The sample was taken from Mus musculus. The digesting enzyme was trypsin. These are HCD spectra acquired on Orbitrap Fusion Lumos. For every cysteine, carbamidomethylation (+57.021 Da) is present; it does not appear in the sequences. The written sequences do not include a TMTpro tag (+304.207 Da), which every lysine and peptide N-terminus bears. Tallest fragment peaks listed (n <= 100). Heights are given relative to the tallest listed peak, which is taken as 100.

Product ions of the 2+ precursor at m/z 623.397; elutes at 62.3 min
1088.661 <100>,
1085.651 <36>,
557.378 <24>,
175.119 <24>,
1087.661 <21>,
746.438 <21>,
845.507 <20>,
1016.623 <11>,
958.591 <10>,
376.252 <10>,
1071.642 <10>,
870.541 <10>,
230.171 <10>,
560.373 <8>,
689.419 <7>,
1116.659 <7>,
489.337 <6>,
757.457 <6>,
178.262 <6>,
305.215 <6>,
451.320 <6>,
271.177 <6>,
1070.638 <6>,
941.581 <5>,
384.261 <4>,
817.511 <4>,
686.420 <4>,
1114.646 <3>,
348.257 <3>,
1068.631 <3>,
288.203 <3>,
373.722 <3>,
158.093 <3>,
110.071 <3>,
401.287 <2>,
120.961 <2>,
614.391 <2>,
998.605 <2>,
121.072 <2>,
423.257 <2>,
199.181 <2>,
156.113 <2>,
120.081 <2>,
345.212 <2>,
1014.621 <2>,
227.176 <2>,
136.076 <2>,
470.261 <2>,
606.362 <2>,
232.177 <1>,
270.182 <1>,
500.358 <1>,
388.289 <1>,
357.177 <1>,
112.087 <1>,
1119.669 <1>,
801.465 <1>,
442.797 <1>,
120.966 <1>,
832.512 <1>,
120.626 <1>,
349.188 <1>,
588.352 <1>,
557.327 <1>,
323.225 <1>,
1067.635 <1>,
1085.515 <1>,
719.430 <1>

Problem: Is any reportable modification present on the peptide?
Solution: No, none.

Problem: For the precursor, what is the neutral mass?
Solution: Using (m/z − 1.00728) × 2, the mass is 1244.779 Da.

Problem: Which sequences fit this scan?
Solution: ALAEGVLLR
Confidence: 99%
Runners-up: none

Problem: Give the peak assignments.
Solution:
| m/z | ion |
|---|---|
| 112.09 | R-NH3 immonium |
| 158.09 | y1-NH3 |
| 175.12 | y1 |
| 270.18 | int(GVL) |
| 271.18 | y2-NH3 |
| 288.20 | y2 |
| 305.22 | whole tag |
| 348.26 | a1 |
| 357.18 | int(AEGV) |
| 376.25 | b1 |
| 384.26 | y3-NH3 |
| 401.29 | y3 |
| 489.34 | b2 |
| 500.36 | y4 |
| 557.38 | y5 |
| 560.37 | b3 |
| 614.39 | precursor-H2O²⁺ |
| 686.42 | y6 |
| 689.42 | b4 |
| 746.44 | b5 |
| 757.46 | y7 |
| 817.51 | a6 |
| 845.51 | b6 |
| 870.54 | y8 |
| 958.59 | b7 |

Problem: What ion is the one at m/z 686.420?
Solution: That's y6 at m/z 686.420, in other words the last 6 residues (EGVLLR), charge 1+.